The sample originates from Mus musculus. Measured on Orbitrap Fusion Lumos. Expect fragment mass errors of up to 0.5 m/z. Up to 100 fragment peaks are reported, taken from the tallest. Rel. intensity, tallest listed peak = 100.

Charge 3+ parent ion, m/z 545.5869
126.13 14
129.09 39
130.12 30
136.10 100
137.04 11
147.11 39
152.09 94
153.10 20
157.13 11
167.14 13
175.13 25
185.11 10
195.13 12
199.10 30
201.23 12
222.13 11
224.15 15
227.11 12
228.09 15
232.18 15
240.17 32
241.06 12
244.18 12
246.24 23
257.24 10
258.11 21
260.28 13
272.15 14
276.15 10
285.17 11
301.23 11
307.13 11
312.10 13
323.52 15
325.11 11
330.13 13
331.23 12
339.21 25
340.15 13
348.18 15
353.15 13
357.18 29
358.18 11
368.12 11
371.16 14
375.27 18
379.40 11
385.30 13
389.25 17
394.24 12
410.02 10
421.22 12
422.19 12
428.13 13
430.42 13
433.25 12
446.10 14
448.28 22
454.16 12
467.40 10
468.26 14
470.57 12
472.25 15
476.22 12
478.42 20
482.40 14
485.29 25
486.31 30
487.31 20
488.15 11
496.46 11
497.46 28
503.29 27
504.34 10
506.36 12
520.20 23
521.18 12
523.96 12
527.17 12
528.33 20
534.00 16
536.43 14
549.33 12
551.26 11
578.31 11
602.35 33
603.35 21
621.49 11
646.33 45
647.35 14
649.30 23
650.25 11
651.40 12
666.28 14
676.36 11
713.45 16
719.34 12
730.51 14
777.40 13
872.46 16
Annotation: 147.11 [y1 +K], 246.24 [y2 +V], 375.27 [y3 +E], 503.29 [y4 +Q], 602.35 [y5 +V], 730.51 [y6 +Q], 199.10 [b2 +TP], 520.20 [b5 +S[Phospho]PG], 649.30 [b6 +E], 389.25 [b7²⁺ +Q], 129.09 [y1-H2O], 422.19 [b5-H3PO4], 551.26 [b6-H3PO4], 468.26 [b9-H3PO4²⁺], 646.33 [b12-H3PO4²⁺], 504.34 [y4 13C], 650.25 [b6 13C]
Likeliest peptide: TPS[Phospho]PGEQQQVQEVK [fair, 80%]; else T[Phospho]PSPGEQQQVQEVK [speculative, 15%]
Source protein: Small membrane A-kinase anchor protein (Q9CPS8)
Location: 38-51